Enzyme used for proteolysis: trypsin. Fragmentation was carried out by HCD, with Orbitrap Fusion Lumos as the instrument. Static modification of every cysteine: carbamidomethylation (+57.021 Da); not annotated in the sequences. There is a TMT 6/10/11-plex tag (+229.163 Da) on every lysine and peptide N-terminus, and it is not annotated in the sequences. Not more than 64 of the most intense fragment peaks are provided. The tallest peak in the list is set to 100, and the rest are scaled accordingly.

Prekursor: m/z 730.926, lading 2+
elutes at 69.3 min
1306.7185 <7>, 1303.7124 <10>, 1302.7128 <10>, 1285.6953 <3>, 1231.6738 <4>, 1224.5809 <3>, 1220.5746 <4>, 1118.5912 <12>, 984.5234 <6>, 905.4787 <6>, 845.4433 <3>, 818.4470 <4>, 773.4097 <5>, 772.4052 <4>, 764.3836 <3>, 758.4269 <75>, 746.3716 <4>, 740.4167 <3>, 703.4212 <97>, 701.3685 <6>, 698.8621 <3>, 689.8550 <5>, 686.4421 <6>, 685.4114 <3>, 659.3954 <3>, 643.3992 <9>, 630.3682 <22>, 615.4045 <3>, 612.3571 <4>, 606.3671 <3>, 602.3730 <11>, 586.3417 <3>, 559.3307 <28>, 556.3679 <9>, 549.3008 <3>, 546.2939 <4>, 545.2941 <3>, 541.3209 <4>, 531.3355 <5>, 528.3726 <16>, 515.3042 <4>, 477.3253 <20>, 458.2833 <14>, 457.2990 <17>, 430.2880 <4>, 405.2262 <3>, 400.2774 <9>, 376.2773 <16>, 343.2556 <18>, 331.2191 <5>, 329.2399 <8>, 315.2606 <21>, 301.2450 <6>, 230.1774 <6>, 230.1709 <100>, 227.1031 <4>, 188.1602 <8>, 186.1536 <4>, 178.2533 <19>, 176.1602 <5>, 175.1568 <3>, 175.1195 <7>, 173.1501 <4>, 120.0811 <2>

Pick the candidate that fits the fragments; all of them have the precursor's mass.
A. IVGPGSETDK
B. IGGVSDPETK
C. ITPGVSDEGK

B fits best. Matching b and y ions: 3 for A, 14 for B and 4 for C.

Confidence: near certain, 99%
Fragment annotation: 230.1709 is cleaved tag | 703.4212 is y4 | 758.4269 is b6 | 315.2606 is a1 | 477.3253 is y2 | 343.2556 is b1 | 457.2990 is b3 | 528.3726 is a4 | 376.2773 is y1 | 1118.5912 is y9 | 556.3679 is b4 | 400.2774 is b2 | 643.3992 is b5 | 984.5234 is b8 | 905.4787 is y6 | 227.1031 is internal PE | 818.4470 is y5 | 606.3671 is y3 | 685.4114 is y4-H2O | 740.4167 is b6-H2O | 615.4045 is a5